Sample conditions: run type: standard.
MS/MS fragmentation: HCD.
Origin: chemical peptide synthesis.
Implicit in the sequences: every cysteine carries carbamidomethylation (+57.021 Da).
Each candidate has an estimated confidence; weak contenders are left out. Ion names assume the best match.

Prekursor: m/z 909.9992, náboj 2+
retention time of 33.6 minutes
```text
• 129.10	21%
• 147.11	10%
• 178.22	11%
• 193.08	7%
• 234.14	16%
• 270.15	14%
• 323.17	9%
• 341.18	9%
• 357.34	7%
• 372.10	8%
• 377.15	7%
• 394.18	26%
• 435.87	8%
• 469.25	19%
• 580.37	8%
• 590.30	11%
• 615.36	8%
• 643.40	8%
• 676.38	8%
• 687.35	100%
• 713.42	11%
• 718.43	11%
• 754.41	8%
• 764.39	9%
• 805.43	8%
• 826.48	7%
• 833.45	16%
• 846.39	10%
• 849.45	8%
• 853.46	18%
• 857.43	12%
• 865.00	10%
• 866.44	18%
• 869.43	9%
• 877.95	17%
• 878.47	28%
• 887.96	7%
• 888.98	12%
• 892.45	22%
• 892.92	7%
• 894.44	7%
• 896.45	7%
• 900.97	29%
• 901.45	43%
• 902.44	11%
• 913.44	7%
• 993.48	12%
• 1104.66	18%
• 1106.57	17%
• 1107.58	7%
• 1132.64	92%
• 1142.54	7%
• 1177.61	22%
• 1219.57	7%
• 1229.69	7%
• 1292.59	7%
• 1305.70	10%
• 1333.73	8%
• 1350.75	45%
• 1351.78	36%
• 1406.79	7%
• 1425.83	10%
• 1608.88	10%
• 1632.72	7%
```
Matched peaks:
129.10  y1-H2O
147.11  y1
234.14  y2
270.15  b3
323.17  b4-H2O
341.18  b4
377.15  y3-NH3
394.18  y3
469.25  b5
590.30  y5
615.36  b12(2+)
687.35  y6
713.42  b14(2+)
1132.64  b11
1229.69  b12
1333.73  y12-NH3
1350.75  y12
1425.83  b14
Top candidate: PATAQPPRSLLPPVCSK
P(correct): 99%
Modifications: only the fixed ones | Bonds covered: 8 of 16 | Neutral mass: 1817.984 Da